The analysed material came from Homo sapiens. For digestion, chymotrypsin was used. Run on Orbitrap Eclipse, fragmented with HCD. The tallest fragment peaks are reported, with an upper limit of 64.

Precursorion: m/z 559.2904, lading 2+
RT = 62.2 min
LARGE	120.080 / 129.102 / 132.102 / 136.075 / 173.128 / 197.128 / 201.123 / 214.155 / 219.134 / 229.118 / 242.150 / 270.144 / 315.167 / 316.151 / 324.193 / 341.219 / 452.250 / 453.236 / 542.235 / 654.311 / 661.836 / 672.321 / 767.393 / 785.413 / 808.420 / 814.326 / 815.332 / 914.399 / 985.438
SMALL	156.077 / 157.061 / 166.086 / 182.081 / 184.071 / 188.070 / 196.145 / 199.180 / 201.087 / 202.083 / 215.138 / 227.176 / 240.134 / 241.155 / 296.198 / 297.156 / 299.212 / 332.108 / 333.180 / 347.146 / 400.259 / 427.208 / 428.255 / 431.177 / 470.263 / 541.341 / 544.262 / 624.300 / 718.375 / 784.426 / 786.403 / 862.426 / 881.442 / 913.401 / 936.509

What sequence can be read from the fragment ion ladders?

The precursor's neutral mass is 1116.566 Da, given m/z 559.2904 and charge 2+.

y series, C-terminal end first, starting from the mass of water plus a proton (19.018):
y1 132.102: +113.084 = L/I
y2 219.134: +87.032 = S
y3 333.180: +114.046 = N
Delta mass, final y ion to intact peptide (MH+): 784.39 = residues left unassigned

Reading from the N-terminal end, the b series starts at a proton (1.007):
b2 242.150: +241.143 = possibly L/I + Q
b3 341.219: +99.069 = V
b4 470.263: +129.044 = E
b6 672.321: +202.058 = possibly A + M, or C + V, or D + S
b7 785.413: +113.092 = L/I
MH+ minus water minus the last b ion: 314.15 = possibly Q + W

These steps get as far as [241.143]VE[202.058]LNSL, leaving the gaps open. Leu and Ile weigh the same, so both are written L.

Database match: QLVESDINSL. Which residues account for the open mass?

The gap of 241.143 is QL, calculated 241.143.
The gap of 202.058 is SD, calculated 202.059.
Whole peptide: calculated 1116.566 Da, measured 1116.566.

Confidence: high, 99%
Peak assignments: 132.102 is y1, 184.071 is int(NS-H2O), 201.123 is y2-H2O, 202.083 is int(NS), 214.155 is a2, 219.134 is y2, 229.118 is int(VE), 242.150 is b2, 315.167 is y3-H2O, 316.151 is y3-NH3, 324.193 is b3-NH3, 332.108 is int(ESD), 333.180 is y3, 341.219 is b3, 428.255 is y4-H2O, 431.177 is int(VESD), 452.250 is b4-H2O, 453.236 is b4-NH3, 470.263 is b4, 544.262 is y5-NH3, 654.311 is b6-H2O, 672.321 is b6, 767.393 is b7-H2O, 785.413 is b7, 881.442 is b8-H2O